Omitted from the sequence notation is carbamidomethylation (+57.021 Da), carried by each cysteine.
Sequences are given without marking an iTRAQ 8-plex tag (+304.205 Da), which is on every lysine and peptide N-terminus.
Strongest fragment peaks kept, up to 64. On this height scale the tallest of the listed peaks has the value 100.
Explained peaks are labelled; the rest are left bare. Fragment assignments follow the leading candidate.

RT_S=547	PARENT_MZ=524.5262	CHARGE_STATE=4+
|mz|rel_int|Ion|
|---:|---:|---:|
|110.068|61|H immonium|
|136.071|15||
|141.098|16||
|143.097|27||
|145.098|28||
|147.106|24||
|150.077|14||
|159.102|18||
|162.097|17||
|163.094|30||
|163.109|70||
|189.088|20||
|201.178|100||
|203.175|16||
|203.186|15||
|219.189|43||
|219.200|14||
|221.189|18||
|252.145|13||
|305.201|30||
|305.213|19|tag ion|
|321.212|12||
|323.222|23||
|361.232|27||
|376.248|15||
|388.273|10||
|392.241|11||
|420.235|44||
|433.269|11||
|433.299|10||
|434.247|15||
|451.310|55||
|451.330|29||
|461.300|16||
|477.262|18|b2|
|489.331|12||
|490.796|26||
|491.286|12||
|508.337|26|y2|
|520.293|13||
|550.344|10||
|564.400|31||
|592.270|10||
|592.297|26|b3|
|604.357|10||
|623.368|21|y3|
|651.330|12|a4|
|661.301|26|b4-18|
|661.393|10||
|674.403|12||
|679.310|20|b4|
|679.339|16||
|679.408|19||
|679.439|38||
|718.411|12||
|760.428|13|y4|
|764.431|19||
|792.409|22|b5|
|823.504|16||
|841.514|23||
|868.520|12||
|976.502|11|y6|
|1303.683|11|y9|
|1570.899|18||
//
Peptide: GDDSLVVESEHDGK
Reliability: confident, 99%
Matched intensity: 20%; Stretches of unproven order: G1-D2, V6-E8, S9-E10, G13-K14

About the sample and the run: Organism(s): Arachis hypogaea. Recorded for this sample: run type: fraction series; material: shell; extract: high-pH reversed-phase peptide fraction; itraq channels: mixed treatment conditions. Cleavage enzyme: trypsin. Instrument | TripleTOF 5600.